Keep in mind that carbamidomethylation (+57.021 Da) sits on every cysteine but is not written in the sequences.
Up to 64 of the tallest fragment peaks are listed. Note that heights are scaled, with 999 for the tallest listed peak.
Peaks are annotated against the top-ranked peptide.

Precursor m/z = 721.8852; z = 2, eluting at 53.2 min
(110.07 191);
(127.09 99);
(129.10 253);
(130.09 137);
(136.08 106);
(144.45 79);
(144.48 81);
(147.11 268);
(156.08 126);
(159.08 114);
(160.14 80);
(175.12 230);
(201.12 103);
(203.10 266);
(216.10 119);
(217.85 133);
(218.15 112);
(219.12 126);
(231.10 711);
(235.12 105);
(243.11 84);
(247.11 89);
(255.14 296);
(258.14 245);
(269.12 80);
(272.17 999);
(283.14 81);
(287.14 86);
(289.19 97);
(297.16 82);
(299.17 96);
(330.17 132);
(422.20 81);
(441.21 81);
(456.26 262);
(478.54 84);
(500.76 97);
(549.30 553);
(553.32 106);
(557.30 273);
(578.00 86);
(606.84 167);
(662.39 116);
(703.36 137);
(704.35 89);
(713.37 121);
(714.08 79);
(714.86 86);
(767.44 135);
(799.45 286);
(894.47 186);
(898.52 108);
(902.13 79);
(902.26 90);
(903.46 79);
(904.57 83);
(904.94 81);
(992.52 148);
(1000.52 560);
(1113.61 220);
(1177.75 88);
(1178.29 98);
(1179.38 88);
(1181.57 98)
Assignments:
ion	m/z
b2	231.10
y5	549.30
y7	799.45
y10++	557.30
y1	147.11
a2	203.10
y1-H2O	129.10
y10	1113.61
imm. H	110.07
b8	894.47
y11++	606.84
y1-NH3	130.09
b3	330.17
p-NH3++	713.37
y6	662.39
y2	218.15
y8	898.52
imm. Y	136.08
y2-NH3	201.12
y3	289.19
Match: TEVSQVHLPYAAK
Confidence: 99%
Modified residues: none; Chemical formula: C65H103N17O20; Mass error: -0.5 ppm; Bond coverage: 9 of 12; Protein: DNA-directed RNA polymerase subunit beta (A0A0F7SIJ8); Residues: 1215-1227; Protein's organism: Phaffia rhodozyma; Stretches of unproven order: T1-E2, S4-Q5, P9-Y10

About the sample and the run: In terms of species, the sample is from Phaffia rhodozyma. Experimental condition: strain: CBS 6938; material: cells; time: 12 h culture; extract: K-ε-GG ubiquitin remnant peptide enrichment. Digestion was done with trypsin. The spectra come from Q Exactive HF-X, and fragmentation was by HCD.